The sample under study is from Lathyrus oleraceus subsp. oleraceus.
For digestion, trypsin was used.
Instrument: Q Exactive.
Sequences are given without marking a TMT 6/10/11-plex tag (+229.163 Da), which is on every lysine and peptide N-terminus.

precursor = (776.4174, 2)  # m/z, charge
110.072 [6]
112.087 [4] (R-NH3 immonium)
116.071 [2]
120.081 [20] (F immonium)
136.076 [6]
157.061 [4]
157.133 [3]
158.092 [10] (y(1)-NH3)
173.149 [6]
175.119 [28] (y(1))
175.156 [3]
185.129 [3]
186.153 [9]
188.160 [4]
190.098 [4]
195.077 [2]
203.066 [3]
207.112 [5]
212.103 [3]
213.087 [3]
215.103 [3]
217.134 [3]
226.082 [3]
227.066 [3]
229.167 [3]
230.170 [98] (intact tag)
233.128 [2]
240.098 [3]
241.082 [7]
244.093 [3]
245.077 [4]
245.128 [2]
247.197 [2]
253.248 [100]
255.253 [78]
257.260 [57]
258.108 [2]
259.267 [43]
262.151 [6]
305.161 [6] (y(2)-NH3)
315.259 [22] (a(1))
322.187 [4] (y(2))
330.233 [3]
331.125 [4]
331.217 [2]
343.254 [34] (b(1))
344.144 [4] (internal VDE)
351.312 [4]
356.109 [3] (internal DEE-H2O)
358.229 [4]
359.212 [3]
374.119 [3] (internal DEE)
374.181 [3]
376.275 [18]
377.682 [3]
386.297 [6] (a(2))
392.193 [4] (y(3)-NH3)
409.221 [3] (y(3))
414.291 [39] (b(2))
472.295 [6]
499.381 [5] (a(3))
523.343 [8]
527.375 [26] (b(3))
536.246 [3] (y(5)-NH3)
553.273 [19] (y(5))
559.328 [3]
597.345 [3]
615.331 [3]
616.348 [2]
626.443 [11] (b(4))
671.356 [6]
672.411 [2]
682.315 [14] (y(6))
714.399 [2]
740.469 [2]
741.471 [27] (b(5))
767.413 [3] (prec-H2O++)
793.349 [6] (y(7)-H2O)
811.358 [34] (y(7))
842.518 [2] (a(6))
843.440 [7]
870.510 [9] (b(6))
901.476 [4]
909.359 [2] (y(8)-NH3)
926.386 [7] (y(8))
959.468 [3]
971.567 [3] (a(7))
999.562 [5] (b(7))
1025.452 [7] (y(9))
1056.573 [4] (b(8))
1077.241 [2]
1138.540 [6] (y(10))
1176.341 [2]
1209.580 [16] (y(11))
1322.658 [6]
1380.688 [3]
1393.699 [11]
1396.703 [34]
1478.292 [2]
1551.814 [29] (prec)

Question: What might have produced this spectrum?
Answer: LAIVDEEGSSFR
Probability correct: 0.99

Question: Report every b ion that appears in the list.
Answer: b1, b2, b3, b4, b5, b6, b7 and b8.

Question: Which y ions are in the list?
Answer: y1, y2, y3, y5, y6, y7, y8, y9, y10 and y11.